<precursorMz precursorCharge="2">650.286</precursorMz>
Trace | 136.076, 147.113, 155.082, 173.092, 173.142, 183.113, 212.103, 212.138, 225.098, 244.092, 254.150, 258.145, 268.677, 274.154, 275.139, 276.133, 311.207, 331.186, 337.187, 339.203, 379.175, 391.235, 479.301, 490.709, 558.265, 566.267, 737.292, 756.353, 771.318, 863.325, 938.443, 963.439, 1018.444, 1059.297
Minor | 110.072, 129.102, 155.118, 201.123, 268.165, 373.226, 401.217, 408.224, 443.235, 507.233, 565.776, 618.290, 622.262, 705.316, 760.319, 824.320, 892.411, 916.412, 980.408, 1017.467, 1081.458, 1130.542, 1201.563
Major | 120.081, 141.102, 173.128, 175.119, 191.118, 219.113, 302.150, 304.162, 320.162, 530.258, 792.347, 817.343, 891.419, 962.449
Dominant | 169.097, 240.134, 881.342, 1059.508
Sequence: FATVGSDDQGM(+15.99)R
Reliability: secure, 99%
Close rivals: none in contention
PTMs: oxidation on M11; Elemental formula: C52H82N16O21S; Monoisotopic mass: 1298.5561 Da; Intensity explained: 46%; Bond coverage: 9 of 11; Neutral mass: 1298.557 Da
Annotation:
* 175.119 = y1
* 379.175 = y3
* 507.233 = y4
* 622.262 = y5
* 737.292 = y6
* 824.320 = y7
* 881.342 = y8
* 980.408 = y9
* 490.709 = y9++
* 1081.458 = y10
* 219.113 = b2
* 320.162 = b3
* 443.235 = y4-CH4SO
* 558.265 = y5-CH4SO
* 760.319 = y7-CH4SO
* 817.343 = y8-CH4SO
* 863.325 = y8-H2O
* 916.412 = y9-CH4SO
* 1017.467 = y10-CH4SO
* 302.150 = b3-H2O
* 401.217 = b4-H2O
* 191.118 = a2
* 618.290 = precursor-CH4SO++
* 240.134 = internal TVG-H2O
* 258.145 = internal TVG
* 120.081 = imm(F)

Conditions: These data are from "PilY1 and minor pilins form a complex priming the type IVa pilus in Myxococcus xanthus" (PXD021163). Species sampled: Myxococcus xanthus DK 1622. Sample conditions: strain: DK1622 derivative. The protease used was trypsin. The instrument was Q Exactive.